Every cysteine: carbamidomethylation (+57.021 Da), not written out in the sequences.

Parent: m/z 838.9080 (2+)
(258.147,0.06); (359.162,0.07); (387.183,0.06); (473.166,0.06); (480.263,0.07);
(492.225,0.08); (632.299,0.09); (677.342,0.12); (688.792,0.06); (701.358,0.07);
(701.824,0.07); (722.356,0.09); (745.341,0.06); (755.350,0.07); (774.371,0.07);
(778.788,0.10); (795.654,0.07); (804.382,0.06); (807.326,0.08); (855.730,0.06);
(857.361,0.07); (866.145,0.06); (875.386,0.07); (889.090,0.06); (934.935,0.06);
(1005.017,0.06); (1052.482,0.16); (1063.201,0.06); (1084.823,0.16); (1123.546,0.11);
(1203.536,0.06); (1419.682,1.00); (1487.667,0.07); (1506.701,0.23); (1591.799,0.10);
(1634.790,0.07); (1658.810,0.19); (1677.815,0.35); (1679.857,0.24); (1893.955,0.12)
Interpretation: GLSPAQADSQFLEN(deam)AK 25%; alternatively GLSPAQADSQ(deam)FLENAK 10%
Same sequence; the site is what is uncertain.
Marked peaks (best match):
1052.482,y9
1123.546,y10
1419.682,y13
1506.701,y14
258.147,b3
701.824,y13-17^2+
745.341,y14-17^2+
722.356,b8-18

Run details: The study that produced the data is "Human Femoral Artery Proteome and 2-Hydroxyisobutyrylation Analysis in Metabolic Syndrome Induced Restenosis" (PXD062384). Species: Homo sapiens. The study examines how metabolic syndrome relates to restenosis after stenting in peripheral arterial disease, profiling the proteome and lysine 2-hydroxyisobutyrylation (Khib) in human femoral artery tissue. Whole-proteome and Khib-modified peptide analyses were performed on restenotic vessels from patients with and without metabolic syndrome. Digestion: trypsin. Instrument of acquisition: timsTOF Pro. Fragments with a clear isotope pattern were recalculated as singly charged ions.